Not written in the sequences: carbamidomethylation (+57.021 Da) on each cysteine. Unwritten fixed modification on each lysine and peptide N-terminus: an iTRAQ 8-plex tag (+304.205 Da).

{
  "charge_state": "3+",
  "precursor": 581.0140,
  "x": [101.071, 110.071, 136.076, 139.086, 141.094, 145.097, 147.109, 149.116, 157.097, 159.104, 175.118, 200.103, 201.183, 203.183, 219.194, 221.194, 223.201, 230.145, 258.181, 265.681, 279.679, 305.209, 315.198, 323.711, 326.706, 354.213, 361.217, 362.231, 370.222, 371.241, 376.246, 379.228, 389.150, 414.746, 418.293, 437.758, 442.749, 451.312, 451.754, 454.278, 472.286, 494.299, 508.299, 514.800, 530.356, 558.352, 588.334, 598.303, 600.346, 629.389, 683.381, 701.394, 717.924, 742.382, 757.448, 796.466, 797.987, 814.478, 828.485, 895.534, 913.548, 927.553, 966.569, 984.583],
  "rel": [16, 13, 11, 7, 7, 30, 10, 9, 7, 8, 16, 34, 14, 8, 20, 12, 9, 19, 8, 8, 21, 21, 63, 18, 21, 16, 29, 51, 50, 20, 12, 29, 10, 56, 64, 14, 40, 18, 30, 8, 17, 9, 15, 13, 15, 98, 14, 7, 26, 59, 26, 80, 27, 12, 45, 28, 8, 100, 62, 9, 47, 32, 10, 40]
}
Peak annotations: 175.118: y1 +R | 371.241: y3 +PV | 472.286: y4 +T | 600.346: y5 +Q | 701.394: y6 +T | 814.478: y7 +I | 913.548: y8 +V | 984.583: y9 +A | 362.231: b1 +G | 558.352: b3 +PV | 629.389: b4 +A | 757.448: b5 +Q | 828.485: b6 +A | 927.553: b7 +V | 354.213: y3-NH3 | 454.278: y4-H2O | 683.381: y6-H2O | 796.466: y7-H2O | 895.534: y8-H2O | 966.569: y9-H2O | 530.356: a3 | 200.103: int AQ | 101.071: Q immonium | 305.209: intact tag
Shortlist:
1. GPVAQAVITQTPVR, 0.99
PTMs: only the fixed ones | Molecular formula: C70[13C]7H133N22[15N]O22 | Mass error: +0.1 ppm | Protein match: Aldehyde dehydrogenase (PHATRDRAFT_31906, B7FPN7) | Location: 260-273 | Stretches of unproven order: P2-V3, P12-V13

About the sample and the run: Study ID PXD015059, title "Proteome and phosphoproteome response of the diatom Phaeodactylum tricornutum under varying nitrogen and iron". Taxon: Phaeodactylum tricornutum. The diatom Phaeodactylum tricornutum was grown under varying iron levels over a diel cycle, or under short-term nitrogen changes with different nitrogen sources. The proteome and phosphoproteome were profiled with iTRAQ labelling to find phosphorylation changes tied to nutrient status. The sample: material: cells. Protein digestion was performed with trypsin. MS used: LTQ Orbitrap Velos.